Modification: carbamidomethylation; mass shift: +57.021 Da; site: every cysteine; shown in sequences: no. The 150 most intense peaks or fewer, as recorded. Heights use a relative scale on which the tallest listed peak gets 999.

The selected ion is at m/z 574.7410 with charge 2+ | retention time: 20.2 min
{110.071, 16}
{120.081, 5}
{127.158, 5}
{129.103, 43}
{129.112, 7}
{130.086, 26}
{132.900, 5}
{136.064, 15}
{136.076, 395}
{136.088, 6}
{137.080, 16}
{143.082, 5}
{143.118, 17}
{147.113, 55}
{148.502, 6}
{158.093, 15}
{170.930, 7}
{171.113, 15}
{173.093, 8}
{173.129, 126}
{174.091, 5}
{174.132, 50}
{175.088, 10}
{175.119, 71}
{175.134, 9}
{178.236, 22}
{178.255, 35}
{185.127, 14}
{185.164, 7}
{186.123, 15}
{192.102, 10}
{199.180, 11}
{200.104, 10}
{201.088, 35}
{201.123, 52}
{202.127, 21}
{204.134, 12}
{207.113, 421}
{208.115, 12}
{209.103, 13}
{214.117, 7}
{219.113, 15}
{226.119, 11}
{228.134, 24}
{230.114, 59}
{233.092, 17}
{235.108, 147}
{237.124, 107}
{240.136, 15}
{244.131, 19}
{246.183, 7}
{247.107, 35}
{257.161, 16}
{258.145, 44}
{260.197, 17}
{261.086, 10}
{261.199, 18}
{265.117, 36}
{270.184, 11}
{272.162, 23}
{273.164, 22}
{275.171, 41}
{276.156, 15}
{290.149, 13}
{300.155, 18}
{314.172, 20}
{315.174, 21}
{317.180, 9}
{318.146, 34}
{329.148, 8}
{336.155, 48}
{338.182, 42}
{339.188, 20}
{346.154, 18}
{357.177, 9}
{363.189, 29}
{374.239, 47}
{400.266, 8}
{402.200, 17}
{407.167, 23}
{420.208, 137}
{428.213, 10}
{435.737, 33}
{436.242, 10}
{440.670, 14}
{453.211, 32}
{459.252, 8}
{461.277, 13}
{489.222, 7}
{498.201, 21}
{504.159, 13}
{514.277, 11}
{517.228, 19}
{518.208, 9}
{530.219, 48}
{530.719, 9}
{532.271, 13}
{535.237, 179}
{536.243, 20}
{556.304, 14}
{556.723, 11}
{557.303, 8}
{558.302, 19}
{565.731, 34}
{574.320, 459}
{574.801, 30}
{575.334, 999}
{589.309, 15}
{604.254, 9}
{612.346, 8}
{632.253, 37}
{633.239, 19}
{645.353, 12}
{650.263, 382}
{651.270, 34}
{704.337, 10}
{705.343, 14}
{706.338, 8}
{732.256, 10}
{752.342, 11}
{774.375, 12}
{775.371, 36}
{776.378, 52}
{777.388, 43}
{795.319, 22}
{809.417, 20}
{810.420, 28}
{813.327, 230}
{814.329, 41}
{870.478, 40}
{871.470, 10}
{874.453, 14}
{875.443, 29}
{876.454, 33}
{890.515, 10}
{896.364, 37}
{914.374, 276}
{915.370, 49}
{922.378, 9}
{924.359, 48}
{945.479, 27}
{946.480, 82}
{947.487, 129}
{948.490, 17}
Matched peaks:
147.113 → y1
276.156 → y2
363.189 → y3
420.208 → y4
535.237 → y5
650.263 → y6
813.327 → y7
407.167 → y7++
914.374 → y8
235.108 → b2
336.155 → b3
129.103 → y1-H2O
130.086 → y1-NH3
258.145 → y2-H2O
402.200 → y4-H2O
517.228 → y5-H2O
518.208 → y5-NH3
632.253 → y6-H2O
633.239 → y6-NH3
795.319 → y7-H2O
896.364 → y8-H2O
530.219 → y9-H2O++
318.146 → b3-H2O
207.113 → a2
565.731 → parent-H2O++
237.124 → int(YT-CO)
247.107 → int(YT-H2O)
265.117 → int(YT)
136.076 → immonium Y
137.080 → immonium Y M+1
208.115 → a2 M+1
530.719 → y9-H2O++ M+1
536.243 → y5 M+1
651.270 → y6 M+1
814.329 → y7 M+1
915.370 → y8 M+1
Candidate peptides:
  AYTYDN[Deamidated]GSEK (0.99)
Modified residues: deamidation on N6
Mass error: +0.4 ppm
Bonds covered: 8 of 9
Order not fixed by the main ion series: A1-Y2

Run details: The sample originates from Moorella thermoacetica ATCC 39073. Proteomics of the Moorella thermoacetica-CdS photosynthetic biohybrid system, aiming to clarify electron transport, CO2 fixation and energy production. Digestion protease: trypsin. Spectra from Orbitrap Fusion Lumos, fragmentation method HCD.